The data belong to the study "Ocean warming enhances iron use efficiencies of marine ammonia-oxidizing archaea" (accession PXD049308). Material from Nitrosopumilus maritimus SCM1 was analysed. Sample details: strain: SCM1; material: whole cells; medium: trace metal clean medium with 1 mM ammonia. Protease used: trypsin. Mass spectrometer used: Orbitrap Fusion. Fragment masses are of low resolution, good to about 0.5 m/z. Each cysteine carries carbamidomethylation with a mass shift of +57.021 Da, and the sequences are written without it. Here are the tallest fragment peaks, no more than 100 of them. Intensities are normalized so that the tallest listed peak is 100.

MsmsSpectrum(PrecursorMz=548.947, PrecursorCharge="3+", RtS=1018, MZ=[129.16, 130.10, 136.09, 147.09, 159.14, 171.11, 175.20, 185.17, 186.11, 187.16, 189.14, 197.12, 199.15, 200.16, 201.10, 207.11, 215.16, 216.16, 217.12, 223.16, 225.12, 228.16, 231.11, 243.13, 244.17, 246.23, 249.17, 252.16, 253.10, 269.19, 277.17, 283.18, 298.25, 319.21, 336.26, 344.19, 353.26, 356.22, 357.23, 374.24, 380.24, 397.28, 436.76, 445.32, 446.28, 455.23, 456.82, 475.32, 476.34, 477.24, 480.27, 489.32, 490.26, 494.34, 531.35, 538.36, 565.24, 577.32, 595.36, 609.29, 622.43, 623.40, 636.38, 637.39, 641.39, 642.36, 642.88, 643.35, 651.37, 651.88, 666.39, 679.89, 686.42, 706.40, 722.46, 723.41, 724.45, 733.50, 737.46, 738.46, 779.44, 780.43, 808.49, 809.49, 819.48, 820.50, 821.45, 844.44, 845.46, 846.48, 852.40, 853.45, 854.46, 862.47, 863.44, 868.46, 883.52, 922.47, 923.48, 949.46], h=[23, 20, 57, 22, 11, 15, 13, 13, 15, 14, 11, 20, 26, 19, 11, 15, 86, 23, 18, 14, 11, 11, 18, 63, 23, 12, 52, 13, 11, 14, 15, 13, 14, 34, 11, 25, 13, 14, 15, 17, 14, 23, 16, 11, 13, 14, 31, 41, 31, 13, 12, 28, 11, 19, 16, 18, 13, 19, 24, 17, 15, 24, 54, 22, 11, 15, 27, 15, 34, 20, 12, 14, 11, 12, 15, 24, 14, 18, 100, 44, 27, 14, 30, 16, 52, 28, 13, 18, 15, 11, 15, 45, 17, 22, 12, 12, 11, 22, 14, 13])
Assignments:
129.16,y1-H2O
147.09,y1
215.16,a2
225.12,b2-H2O
228.16,y2-H2O
243.13,b2
246.23,y2
344.19,b3
356.22,y3-H2O
357.23,y3-NH3
374.24,y3
489.32,y4
490.26,y4 isotope
538.36,b5
577.32,b6-H2O
595.36,b6
636.38,y5
637.39,y5 isotope
651.37,y12(2+)
723.41,b7
724.45,b7 isotope
737.46,y6
738.46,y6 isotope
808.49,y7
809.49,y7 isotope
819.48,b8-H2O
820.50,b8-H2O isotope
922.47,y8
923.48,y8 isotope
Ranking:
#1 LETPPGQNATFDQVK	confident, 99%
Modifications: none
Formula: C72H113N19O25
Theoretical neutral mass: 1643.8155 Da
Bonds covered: 12 of 14
From protein: Serine--pyruvate transaminase (Nmar_1731, A9A2V0)
Taxon: Nitrosopumilus maritimus
Residues the ladder does not order: L1-E2